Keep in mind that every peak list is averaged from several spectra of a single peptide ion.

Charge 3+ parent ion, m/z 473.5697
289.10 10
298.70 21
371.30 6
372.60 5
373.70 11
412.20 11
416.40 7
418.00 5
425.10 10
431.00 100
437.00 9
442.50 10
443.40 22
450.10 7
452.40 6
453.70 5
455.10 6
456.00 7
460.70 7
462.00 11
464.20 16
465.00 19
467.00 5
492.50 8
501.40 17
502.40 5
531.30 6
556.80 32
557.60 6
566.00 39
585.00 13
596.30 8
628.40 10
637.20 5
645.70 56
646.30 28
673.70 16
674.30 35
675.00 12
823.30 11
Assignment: AGC[Carbamidomethyl]EEKVNDVAVK
Estimated probability: 99%
Runners-up: none
PTMs: carbamidomethylation on C3 | Molecular formula: C58H99N17O22S | Share of listed intensity explained: 51% | Backbone bonds with an ion: 7 of 12 | Protein: Arabinose operon regulatory protein (araC, P0A9E0) | Order taken from the database: K6-N8, V10-K13
Labelled peaks: 431.00 [y11^3], 645.70 [y11^2], 566.00 [y10^2], 674.30 [y12^2], 556.80 [y10-18^2], 501.40 [y9^2], 289.10 [b3], 437.00 [y8^2], 416.40 [y4], 531.30 [y5], 418.00 [b4]

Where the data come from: The sample analysed here came from Escherichia coli. Note that fragmentation was by CID. Fragments were measured at unit resolution, so match them within 0.5 m/z.